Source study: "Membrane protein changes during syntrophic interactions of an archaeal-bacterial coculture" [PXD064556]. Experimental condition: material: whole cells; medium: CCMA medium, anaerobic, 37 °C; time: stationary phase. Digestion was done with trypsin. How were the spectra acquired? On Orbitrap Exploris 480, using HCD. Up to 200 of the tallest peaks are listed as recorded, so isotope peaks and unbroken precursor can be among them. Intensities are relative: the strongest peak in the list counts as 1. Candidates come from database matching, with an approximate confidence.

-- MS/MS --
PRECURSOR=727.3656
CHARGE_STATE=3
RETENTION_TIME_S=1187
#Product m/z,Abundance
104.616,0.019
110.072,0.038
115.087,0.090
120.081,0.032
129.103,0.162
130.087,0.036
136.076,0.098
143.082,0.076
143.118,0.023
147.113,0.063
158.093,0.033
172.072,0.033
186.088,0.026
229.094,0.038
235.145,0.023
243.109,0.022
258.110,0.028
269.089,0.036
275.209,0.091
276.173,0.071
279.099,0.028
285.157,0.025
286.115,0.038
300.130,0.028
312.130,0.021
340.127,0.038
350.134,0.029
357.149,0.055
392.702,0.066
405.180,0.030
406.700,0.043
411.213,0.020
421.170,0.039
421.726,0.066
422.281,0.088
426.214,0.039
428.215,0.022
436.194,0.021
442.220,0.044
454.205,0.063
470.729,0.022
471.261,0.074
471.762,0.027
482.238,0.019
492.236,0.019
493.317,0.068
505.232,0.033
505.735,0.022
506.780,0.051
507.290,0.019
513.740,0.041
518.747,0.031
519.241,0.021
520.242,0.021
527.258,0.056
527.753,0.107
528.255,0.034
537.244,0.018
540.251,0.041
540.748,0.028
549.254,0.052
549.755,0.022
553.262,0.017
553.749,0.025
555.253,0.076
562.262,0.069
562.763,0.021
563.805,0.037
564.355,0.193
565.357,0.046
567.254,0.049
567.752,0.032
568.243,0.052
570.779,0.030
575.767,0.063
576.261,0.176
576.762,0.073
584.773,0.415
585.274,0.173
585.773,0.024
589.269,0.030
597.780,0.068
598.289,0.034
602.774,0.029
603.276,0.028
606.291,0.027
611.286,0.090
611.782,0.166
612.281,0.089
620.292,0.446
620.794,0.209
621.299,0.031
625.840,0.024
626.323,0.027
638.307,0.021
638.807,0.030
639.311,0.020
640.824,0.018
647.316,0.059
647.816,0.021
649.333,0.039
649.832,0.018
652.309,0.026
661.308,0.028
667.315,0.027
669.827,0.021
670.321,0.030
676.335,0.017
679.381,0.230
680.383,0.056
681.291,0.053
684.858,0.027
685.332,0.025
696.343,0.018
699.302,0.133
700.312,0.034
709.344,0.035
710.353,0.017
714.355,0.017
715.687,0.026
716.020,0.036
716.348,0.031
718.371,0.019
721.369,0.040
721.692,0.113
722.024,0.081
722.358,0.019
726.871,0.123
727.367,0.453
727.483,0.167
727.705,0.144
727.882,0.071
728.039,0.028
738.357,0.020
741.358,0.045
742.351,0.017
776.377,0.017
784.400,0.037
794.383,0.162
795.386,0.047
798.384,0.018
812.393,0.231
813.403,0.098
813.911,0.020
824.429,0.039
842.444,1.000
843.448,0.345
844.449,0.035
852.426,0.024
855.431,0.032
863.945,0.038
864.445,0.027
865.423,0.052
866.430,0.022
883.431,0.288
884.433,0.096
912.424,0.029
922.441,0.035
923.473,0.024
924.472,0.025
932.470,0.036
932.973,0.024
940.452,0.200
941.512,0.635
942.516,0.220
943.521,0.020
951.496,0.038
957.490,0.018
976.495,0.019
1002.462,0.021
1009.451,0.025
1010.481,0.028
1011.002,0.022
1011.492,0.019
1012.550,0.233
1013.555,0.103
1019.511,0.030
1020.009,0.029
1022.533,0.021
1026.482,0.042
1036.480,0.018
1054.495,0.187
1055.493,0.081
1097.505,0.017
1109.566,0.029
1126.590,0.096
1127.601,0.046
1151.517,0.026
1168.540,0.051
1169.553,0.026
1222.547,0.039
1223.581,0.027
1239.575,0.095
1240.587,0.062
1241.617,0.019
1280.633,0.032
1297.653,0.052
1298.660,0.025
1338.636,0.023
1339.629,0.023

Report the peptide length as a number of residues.
Its length is 22 residues.

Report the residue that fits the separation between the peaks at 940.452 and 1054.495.
Measured gap 114.043 versus residue mass 114.043: a match to asparagine (N).

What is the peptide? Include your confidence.
AASSHTGSLAGNNAVYDAAFKK (0.99)

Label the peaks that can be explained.
- 110.072: immonium H
- 115.087: a2
- 120.081: immonium F
- 129.103: y1-H2O
- 130.087: y1-NH3
- 136.076: immonium Y
- 143.082: b2
- 147.113: y1
- 158.093: internal NA-CO
- 172.072: internal GN
- 186.088: internal NA
- 229.094: internal NN
- 243.109: internal AGN
- 258.110: internal DAA
- 275.209: y2
- 276.173: internal FK
- 279.099: internal YD
- 285.157: internal NAV
- 286.115: internal GNN
- 300.130: internal NNA
- 312.130: internal SSH
- 350.134: internal YDA
- 405.180: internal DAAF
- 406.700: b9^2
- 421.170: internal YDAA
- 421.726: y7^2
- 422.281: y3
- 426.214: a5
- 436.194: b5-H2O
- 442.220: b10^2
- 454.205: b5
- 470.729: b11^2
- 471.261: y8^2
- 471.762: y8^2 13C
- 493.317: y4
- 506.780: y9^2
- 518.747: b12-H2O^2
- 519.241: b12-NH3^2
- 527.258: a6
- 527.753: b12^2
- 528.255: b12^2 13C
- 537.244: b6-H2O
- 555.253: b6
- 563.805: y10^2
- 564.355: y5
- 565.357: y5 13C
- 575.767: b13-H2O^2
- 576.261: b13-NH3^2
- 576.762: b13-NH3^2 13C
- 584.773: b13^2
- 585.274: b13^2 13C
- 585.773: b13^2 13C2
- 611.286: b14-H2O^2
- 611.782: b14-NH3^2
- 612.281: b14-NH3^2 13C
- 620.292: b14^2
- 620.794: b14^2 13C
- 621.299: b14^2 13C2
- 640.824: y12-NH3^2
- 649.333: y12^2
- 649.832: y12^2 13C
- 661.308: b15-NH3^2
- 669.827: b15^2
- 676.335: y13-NH3^2
- 679.381: y6
- 680.383: y6 13C
- 681.291: b8-H2O
- 684.858: y13^2
- 699.302: b8
- 700.312: b8 13C
- 721.369: precursor-H2O^3
- 721.692: precursor-NH3^3
- 722.024: precursor-NH3^3 13C
- 722.358: precursor-NH3^3 13C2
- 727.367: precursor^3
- 727.705: precursor^3 13C
- 728.039: precursor^3 13C2
- 742.351: b16-H2O^2
- 784.400: a9
- 794.383: b9-H2O
- 795.386: b9-H2O 13C
- 812.393: b9
- 813.403: b9 13C
- 824.429: y7-H2O
- 842.444: y7
- 843.448: y7 13C
- 844.449: y7 13C2
- 855.431: y17-NH3^2
- 863.945: y17^2
- 864.445: y17^2 13C
- 865.423: b10-H2O
- 866.430: b10-H2O 13C
- 883.431: b10
- 884.433: b10 13C
- 922.441: b11-H2O
- 923.473: y18-H2O^2
- 932.470: y18^2
- 932.973: y18^2 13C
- 940.452: b11
- 941.512: y8
- 942.516: y8 13C
- 943.521: y8 13C2
- 1011.002: y20-NH3^2
- 1012.550: y9
- 1013.555: y9 13C
- 1019.511: y20^2
- 1020.009: y20^2 13C
- 1036.480: b12-H2O
- 1054.495: b12
- 1055.493: b12 13C
- 1109.566: y10-NH3
- 1126.590: y10
- 1127.601: y10 13C
- 1151.517: b13-NH3
- 1168.540: b13
- 1169.553: b13 13C
- 1222.547: b14-NH3
- 1239.575: b14
- 1240.587: b14 13C
- 1280.633: y12-NH3
- 1297.653: y12
- 1298.660: y12 13C
- 1338.636: b15
- 1339.629: b15 13C